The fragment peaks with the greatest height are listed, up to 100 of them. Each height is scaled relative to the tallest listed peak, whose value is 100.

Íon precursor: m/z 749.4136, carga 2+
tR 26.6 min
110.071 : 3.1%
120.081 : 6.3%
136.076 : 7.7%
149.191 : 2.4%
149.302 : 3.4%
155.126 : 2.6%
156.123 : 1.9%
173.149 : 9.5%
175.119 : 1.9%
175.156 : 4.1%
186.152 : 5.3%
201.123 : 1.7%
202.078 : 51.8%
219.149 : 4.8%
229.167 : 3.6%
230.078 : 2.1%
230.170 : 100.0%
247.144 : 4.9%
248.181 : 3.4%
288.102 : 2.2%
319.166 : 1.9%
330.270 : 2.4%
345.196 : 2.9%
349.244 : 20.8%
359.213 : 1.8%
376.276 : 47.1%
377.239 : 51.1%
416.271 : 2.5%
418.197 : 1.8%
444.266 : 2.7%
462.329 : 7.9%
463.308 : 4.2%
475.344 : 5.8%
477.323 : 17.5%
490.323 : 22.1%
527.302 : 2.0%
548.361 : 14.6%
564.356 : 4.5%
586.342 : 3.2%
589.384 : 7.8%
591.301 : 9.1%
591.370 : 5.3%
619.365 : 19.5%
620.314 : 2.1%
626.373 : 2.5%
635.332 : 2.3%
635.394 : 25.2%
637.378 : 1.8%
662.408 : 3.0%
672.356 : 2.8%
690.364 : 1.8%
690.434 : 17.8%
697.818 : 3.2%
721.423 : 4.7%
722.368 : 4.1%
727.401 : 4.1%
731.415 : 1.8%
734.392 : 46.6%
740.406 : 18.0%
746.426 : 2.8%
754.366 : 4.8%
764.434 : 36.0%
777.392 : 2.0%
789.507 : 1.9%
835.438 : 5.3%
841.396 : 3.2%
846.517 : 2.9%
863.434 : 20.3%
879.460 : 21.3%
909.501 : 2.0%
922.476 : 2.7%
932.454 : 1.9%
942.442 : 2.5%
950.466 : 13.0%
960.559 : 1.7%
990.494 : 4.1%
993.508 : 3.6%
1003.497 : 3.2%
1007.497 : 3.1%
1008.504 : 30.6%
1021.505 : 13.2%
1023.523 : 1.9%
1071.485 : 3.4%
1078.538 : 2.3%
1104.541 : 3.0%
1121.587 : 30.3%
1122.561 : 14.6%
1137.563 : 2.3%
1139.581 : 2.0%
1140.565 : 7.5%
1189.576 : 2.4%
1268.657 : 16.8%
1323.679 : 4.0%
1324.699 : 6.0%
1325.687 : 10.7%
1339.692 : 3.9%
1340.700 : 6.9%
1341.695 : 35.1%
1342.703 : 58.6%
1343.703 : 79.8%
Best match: [TMT6plex]-FIEDESATK[TMT6plex]
Confidence in the match: high
Modified residues: a TMT 6/10/11-plex tag on the N-terminus and a TMT 6/10/11-plex tag on K9
Elemental formula: C61[13C]8H110N12[15N]2O22
Calculated mass: 1496.8128 Da
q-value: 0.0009
Order taken from the database: none
Fragment ions: immonium F 120.081 | cleaved tag 230.170 | a1+ 349.244 | y1+ 376.276 | b1+ 377.239 | a2+ 462.329 | y2+ 477.323 | b2+ 490.323 | y3+ 548.361 | a3+ 591.370 | b3+ 619.365 | y4+ 635.394 | b4+ 734.392 | p-H2O++ 740.406 | y5-H2O+ 746.426 | y5+ 764.434 | a5+ 835.438 | b5+ 863.434 | y6+ 879.460 | a6+ 922.476 | b6-H2O+ 932.454 | b6+ 950.466 | y7-H2O+ 990.494 | a7+ 993.508 | b7-H2O+ 1003.497 | y7+ 1008.504 | b7+ 1021.505 | b8-H2O+ 1104.541 | y8+ 1121.587 | b8+ 1122.561

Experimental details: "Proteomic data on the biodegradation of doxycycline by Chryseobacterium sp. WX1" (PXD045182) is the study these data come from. Sample origin: Chryseobacterium sp. P567. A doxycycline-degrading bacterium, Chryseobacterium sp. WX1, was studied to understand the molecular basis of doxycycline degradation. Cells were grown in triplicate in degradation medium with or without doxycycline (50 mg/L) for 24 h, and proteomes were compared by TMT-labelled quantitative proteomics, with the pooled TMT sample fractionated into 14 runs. Sample conditions: strain: WX1; material: cells; time: 24 h; medium: doxycycline degradation medium. Peptides were generated by digestion with trypsin. Measured on Orbitrap Exploris 480 (HCD).